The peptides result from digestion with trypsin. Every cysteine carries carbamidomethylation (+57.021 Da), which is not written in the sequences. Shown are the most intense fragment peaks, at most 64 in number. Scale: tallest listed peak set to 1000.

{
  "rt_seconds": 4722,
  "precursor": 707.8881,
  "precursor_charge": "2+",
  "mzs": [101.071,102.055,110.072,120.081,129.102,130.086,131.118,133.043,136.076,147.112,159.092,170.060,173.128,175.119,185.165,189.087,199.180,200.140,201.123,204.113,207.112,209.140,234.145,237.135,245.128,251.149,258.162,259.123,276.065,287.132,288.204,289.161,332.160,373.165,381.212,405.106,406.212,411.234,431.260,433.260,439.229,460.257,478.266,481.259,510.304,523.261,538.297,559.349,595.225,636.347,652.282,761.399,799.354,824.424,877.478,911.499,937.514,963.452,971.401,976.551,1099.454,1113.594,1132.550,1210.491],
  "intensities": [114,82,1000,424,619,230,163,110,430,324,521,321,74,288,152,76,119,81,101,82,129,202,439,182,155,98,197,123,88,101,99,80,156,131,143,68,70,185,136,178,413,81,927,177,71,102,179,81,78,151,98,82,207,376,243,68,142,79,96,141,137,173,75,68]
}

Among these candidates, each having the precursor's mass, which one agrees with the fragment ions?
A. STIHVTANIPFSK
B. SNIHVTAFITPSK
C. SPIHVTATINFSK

The answer is A.

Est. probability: 99%
What each peak is: 147.112 -> y1, 234.145 -> y2, 381.212 -> y3, 478.266 -> y4, 877.478 -> y8, 976.551 -> y9, 1113.594 -> y10, 189.087 -> b2, 439.229 -> b4, 538.297 -> b5, 824.424 -> b8, 937.514 -> b9, 129.102 -> y1-H2O, 130.086 -> y1-NH3, 460.257 -> y4-H2O, 411.234 -> a4, 510.304 -> a5, 173.128 -> internal VT-CO, 201.123 -> internal VT, 209.140 -> internal HV-CO, 237.135 -> internal HV, 245.128 -> internal PF, 251.149 -> internal IH, 287.132 -> internal TAN, 332.160 -> internal PFS, 110.072 -> H immonium, 120.081 -> F immonium